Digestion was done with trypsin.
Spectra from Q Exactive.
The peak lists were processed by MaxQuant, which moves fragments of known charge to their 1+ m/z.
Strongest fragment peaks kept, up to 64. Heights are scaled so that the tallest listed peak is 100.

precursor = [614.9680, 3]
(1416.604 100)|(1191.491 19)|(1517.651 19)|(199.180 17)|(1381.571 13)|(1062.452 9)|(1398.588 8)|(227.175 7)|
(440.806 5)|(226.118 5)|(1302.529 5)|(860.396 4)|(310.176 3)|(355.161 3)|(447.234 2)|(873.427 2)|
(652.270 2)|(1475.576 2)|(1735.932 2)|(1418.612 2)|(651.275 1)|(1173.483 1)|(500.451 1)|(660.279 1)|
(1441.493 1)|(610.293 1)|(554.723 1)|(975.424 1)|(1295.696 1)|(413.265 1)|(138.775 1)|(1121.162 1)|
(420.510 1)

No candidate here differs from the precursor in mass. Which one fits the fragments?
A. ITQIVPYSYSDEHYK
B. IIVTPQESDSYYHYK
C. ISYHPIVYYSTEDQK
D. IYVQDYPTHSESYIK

Best fit: B

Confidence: 0.99
Fragment ions: {"1416.604": "y11+", "1191.491": "y9+", "1517.651": "y12+", "199.180": "a2+", "1062.452": "y8+", "1398.588": "y11-H2O+", "227.175": "b2+", "226.118": "PQ internal", "1302.529": "y10-NH3+", "860.396": "y6+", "310.176": "y2+", "355.161": "PQE internal", "447.234": "y3+", "651.275": "y10-H2O++", "1173.483": "y9-H2O+", "660.279": "y10++", "610.293": "y4+", "975.424": "y7+"}